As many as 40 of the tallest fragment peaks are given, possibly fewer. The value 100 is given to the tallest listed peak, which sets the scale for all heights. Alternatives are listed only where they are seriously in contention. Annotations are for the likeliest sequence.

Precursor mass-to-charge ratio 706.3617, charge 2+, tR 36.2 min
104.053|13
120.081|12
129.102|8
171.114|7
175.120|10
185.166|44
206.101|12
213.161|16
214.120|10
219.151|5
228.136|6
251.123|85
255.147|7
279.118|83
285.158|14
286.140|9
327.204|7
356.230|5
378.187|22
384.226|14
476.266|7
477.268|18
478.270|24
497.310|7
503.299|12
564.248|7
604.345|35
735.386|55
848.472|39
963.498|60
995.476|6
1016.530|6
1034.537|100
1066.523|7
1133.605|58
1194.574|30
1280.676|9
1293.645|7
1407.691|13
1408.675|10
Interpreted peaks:
175.120  y1 +R
503.299  y4 +SQL
604.345  y5 +T
735.386  y6 +M
848.472  y7 +L
963.498  y8 +D
1034.537  y9 +A
1133.605  y10 +V
1280.676  y11 +F
279.118  b2 +MF
378.187  b3 +V
564.248  b5 +AD
1016.530  y9-H2O
251.123  a2
171.114  internal VA
286.140  internal VAD
104.053  immonium M
120.081  immonium F
Likeliest peptide: MFVADLMTSQLR, near certain, 99%
Modified residues: none
Protein match: CBS domain-containing protein (C3Y92_00650, A0A4P6HH76)
Location: 1-12
Likely interfering peptide: IVGGVAVINVGAATETEMKEK/3 at m/z 706.05, with b2 213.161, b4 327.204, b6 497.310, y8 995.476, y11 1194.574, y12 1293.645, y13 1407.691

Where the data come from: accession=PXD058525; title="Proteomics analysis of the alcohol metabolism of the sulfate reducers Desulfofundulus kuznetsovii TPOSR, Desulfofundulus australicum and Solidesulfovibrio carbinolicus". The proteins underwent trypsin digestion. The measurements used Orbitrap Exploris 480 as the mass spectrometer and HCD for fragmentation.